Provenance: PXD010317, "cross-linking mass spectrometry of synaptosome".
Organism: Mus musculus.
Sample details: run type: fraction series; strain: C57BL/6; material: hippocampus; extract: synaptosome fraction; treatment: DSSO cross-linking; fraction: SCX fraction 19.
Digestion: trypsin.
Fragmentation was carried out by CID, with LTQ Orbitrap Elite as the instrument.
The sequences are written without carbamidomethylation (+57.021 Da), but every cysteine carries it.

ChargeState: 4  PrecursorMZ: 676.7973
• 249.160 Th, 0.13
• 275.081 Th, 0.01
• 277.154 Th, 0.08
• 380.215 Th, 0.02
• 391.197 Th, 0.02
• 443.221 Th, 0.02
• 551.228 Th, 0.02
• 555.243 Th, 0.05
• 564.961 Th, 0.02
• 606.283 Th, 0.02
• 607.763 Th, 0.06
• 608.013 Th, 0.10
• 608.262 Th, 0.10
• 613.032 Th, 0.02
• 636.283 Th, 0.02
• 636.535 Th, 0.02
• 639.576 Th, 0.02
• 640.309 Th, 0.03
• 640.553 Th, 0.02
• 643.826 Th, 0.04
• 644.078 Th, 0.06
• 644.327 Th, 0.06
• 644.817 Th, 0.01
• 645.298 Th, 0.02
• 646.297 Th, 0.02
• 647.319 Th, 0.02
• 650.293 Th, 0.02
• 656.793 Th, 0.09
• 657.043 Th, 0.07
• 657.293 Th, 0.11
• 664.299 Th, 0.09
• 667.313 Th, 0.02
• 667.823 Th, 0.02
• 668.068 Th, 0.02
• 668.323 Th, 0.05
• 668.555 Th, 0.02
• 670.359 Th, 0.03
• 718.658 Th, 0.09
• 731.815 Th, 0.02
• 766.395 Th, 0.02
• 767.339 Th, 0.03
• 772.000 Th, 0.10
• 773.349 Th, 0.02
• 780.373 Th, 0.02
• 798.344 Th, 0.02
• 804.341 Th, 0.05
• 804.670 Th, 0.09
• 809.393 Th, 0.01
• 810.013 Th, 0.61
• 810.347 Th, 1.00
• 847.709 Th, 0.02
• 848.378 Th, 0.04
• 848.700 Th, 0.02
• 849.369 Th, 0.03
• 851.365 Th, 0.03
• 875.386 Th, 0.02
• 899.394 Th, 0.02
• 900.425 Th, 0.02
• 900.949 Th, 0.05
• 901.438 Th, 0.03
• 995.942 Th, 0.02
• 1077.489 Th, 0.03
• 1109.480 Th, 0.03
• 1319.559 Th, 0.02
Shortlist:
- YINCYGCETHALLPYDQYMHR (prob. 0.99)
Modifications: only the fixed ones
Error: -2.5 ppm
Explained intensity: 68%
Backbone bonds with an ion: 11 of 20
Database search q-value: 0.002
Source protein: Glucose-6-phosphate isomerase (Gpi, P06745)
Protein positions: 327-347
Protein's organism: Mus musculus
Observed mass: 2703.160 Da
Specificity: one end was not made by the enzyme
Stretches of unproven order: C7-A11, P14-Y15, D16-Q17, M19-R21
Explained peaks:
mz,ion
249.16,a(2)
277.15,b(2)
391.20,b(3)
443.22,y(3)
551.23,b(4)
555.24,y(8)++
606.28,y(4)
607.76,y(19)++++
608.01,y(19)++++ 13C
608.26,y(19)++++ 13C2
645.30,y(15)+++
664.30,y(16)+++
668.32,y(10)++
718.66,y(17)+++
772.00,y(18)+++
798.34,b(13)++
810.01,y(19)+++
810.35,y(19)+++ 13C
847.71,y(20)+++
849.37,y(6)
995.94,y(16)++
1077.49,y(17)++
1109.48,y(8)